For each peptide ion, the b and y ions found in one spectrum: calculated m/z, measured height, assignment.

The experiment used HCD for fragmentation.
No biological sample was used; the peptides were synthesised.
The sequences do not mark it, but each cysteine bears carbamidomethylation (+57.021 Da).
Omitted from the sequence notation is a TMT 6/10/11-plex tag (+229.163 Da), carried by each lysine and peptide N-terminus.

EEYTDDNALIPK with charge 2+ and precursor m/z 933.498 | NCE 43
mz 359.213 intens 33.0 = b1, mz 376.276 intens 25.0 = y1
mz 473.328 intens 100.0 = y2, mz 488.255 intens 45.0 = b2
mz 586.413 intens 5.0 = y3, mz 651.319 intens 22.0 = b3
mz 752.366 intens 10.0 = b4, mz 867.393 intens 23.0 = b5
mz 982.420 intens 41.0 = b6, mz 1096.463 intens 33.0 = b7
mz 1167.500 intens 25.0 = b8, mz 1280.584 intens 7.0 = b9

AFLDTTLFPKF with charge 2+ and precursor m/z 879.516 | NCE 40
mz 301.207 intens 70.0 = b1, mz 448.276 intens 53.0 = b2
mz 523.344 intens 8.0 = y2, mz 561.360 intens 16.0 = b3
mz 620.397 intens 100.0 = y3, mz 676.387 intens 61.0 = b4
mz 767.465 intens 25.0 = y4, mz 777.434 intens 18.0 = b5
mz 878.482 intens 36.0 = b6, mz 991.566 intens 16.0 = b7
mz 1082.645 intens 3.0 = y7, mz 1138.635 intens 5.0 = b8

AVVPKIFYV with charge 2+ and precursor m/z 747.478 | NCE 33
mz 281.150 intens 4.0 = y2, mz 301.207 intens 42.0 = b1
mz 400.276 intens 68.0 = b2, mz 477.331 intens 31.0 = b5^2+
mz 499.344 intens 92.0 = b3, mz 533.873 intens 56.0 = b6^2+
mz 596.397 intens 2.0 = b4, mz 607.407 intens 100.0 = b7^2+
mz 688.939 intens 71.0 = b8^2+, mz 898.560 intens 3.0 = y5
mz 995.613 intens 79.0 = y6, mz 1066.739 intens 2.0 = b6
mz 1094.681 intens 21.0 = y7, mz 1193.750 intens 17.0 = y8

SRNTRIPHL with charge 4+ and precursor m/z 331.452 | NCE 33
mz 132.102 intens 54.0 = y1, mz 237.155 intens 18.4 = b2^2+
mz 269.161 intens 19.7 = y2, mz 282.170 intens 100.0 = b5^3+
mz 294.177 intens 13.2 = b3^2+, mz 317.202 intens 6.6 = b1
mz 319.865 intens 6.6 = b6^3+, mz 344.701 intens 15.8 = b4^2+
mz 352.215 intens 55.3 = b7^3+, mz 366.214 intens 9.2 = y3
mz 397.902 intens 23.7 = b8^3+, mz 422.751 intens 52.6 = b5^2+
mz 503.799 intens 19.7 = y8^2+, mz 527.820 intens 51.3 = b7^2+
mz 688.394 intens 3.9 = b4

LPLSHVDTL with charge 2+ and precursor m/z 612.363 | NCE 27
mz 233.150 intens 6.0 = y2, mz 343.254 intens 12.0 = b1
mz 348.177 intens 1.0 = y3, mz 389.245 intens 82.0 = b5^2+
mz 438.779 intens 51.0 = b6^2+, mz 447.245 intens 2.0 = y4
mz 496.292 intens 100.0 = b7^2+, mz 546.816 intens 48.0 = b8^2+
mz 553.391 intens 6.0 = b3, mz 584.304 intens 4.0 = y5
mz 640.423 intens 15.0 = b4, mz 671.336 intens 2.0 = y6
mz 777.482 intens 8.0 = b5, mz 876.550 intens 2.0 = b6
mz 881.473 intens 3.0 = y8

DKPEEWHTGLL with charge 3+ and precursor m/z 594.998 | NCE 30
mz 245.186 intens 8.3 = y2, mz 345.197 intens 16.7 = b1
mz 351.731 intens 16.7 = b2^2+, mz 403.255 intens 8.3 = y4
mz 464.779 intens 16.7 = b4^2+, mz 529.300 intens 100.0 = b5^2+
mz 622.340 intens 100.0 = b6^2+, mz 690.869 intens 75.0 = b7^2+
mz 769.904 intens 8.3 = b9^2+

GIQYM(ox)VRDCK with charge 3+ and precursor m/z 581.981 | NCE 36
mz 287.192 intens 21.1 = b1, mz 376.276 intens 31.6 = y1
mz 400.276 intens 36.8 = b2, mz 404.221 intens 10.5 = y4^2+
mz 453.755 intens 26.3 = y5^2+, mz 528.334 intens 100.0 = b3
mz 536.306 intens 68.4 = y2, mz 547.305 intens 10.5 = b7^2+
mz 604.818 intens 10.5 = b8^2+, mz 651.333 intens 73.7 = y3
mz 672.834 intens 5.3 = y8^2+, mz 691.398 intens 68.4 = b4
mz 838.433 intens 15.8 = b5

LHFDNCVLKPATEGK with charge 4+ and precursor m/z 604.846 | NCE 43
mz 240.660 intens 28.0 = b2^2+, mz 314.194 intens 8.0 = b3^2+
mz 343.254 intens 68.0 = b1, mz 371.708 intens 80.0 = b4^2+
mz 376.276 intens 16.0 = y1, mz 416.242 intens 1.0 = y6^2+
mz 428.729 intens 49.0 = b5^2+, mz 433.297 intens 52.0 = y2
mz 480.313 intens 100.0 = b2, mz 508.745 intens 19.0 = b6^2+
mz 562.340 intens 19.0 = y3, mz 594.871 intens 20.0 = y7^2+
mz 627.382 intens 10.0 = b3, mz 651.413 intens 21.0 = y8^2+
mz 663.387 intens 22.0 = y4, mz 700.948 intens 6.0 = y9^2+
mz 734.425 intens 12.0 = y5, mz 742.409 intens 17.0 = b4
mz 780.963 intens 3.0 = y10^2+, mz 793.450 intens 2.0 = b9^2+
mz 831.477 intens 54.0 = y6, mz 837.984 intens 1.0 = y11^2+
mz 856.451 intens 14.0 = b5, mz 1016.482 intens 3.0 = b6
mz 1115.551 intens 1.0 = b7, mz 1228.635 intens 1.0 = b8